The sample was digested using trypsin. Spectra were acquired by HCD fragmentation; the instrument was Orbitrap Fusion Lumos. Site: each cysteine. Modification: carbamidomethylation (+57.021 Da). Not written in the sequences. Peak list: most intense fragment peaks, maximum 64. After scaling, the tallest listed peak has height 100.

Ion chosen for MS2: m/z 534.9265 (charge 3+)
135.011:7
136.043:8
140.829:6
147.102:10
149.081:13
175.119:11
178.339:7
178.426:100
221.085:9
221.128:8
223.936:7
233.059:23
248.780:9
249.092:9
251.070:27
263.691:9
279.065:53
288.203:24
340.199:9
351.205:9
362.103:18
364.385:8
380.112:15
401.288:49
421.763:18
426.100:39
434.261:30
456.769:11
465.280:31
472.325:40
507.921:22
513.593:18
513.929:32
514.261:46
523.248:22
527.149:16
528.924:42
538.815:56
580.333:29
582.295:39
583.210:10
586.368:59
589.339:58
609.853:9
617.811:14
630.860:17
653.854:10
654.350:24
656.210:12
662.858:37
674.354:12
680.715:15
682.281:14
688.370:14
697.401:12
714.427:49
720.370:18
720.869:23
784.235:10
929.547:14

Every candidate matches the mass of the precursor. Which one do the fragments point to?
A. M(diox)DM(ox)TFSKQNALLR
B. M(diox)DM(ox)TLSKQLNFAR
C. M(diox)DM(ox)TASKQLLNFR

A, namely M(diox)DM(ox)TFSKQNALLR.

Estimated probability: 0.90
Matched peaks:
  136.043 a_1
  175.119 y_1
  249.092 int M(ox)T
  251.070 a_2
  279.065 b_2
  288.203 y_2
  362.103 b_3-CH4SO
  401.288 y_3
  421.763 y_7(2+)
  426.100 b_3
  456.769 y_8-NH3(2+)
  465.280 y_8(2+)
  472.325 y_4
  513.593 precursor-CH4SO(3+)
  513.929 precursor-CH4SO(3+) iso1
  514.261 precursor-CH4SO(3+) iso2
  527.149 b_4
  528.924 precursor-H2O(3+)
  538.815 y_9(2+)
  580.333 y_10-H2O(2+)
  586.368 y_5
  589.339 y_10(2+)
  630.860 y_11-CH4SO(2+)
  653.854 y_11-H2O(2+)
  654.350 y_11-NH3(2+)
  656.210 b_5-H2O
  662.858 y_11(2+)
  688.370 y_12-CH4SO(2+)
  697.401 y_6-NH3
  714.427 y_6
  720.370 y_12(2+)
  720.869 y_12(2+) iso1
  929.547 y_8